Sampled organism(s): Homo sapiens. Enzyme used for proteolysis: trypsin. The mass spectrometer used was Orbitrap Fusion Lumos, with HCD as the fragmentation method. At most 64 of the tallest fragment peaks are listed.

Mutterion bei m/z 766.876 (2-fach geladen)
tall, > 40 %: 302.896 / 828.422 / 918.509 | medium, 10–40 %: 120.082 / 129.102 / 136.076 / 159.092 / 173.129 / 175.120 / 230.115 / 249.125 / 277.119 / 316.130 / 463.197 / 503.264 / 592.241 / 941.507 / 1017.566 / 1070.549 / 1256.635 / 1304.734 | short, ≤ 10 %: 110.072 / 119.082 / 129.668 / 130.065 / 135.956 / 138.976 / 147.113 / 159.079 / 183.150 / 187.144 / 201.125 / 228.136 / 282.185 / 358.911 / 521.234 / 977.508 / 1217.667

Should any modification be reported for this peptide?
Modifications to report: none.

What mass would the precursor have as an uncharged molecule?
(m/z − 1.00728) × 2 = 1531.737 Da.

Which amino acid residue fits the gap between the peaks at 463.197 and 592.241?
The residue mass of glutamate (E) is 129.043, which matches the gap of 129.044.

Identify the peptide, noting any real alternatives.
FEWELPLDEAQR
Conf.: confident, 99%

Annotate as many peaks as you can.
120.08 → F immonium
159.09 → W immonium
175.12 → y1
249.13 → a2
277.12 → b2
316.13 → int(EW)
463.20 → b3
503.26 → y4
592.24 → b4
828.42 → y7
941.51 → y8
1070.55 → y9
1256.64 → y10

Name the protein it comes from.
Extended synaptotagmin-1 (ESYT1, Q9BSJ8), residues 1041 to 1052.

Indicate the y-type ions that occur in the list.
y1, y4, y7, y8, y9 and y10.

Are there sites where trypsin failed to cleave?
Count: 0.

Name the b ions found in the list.
b2, b3 and b4.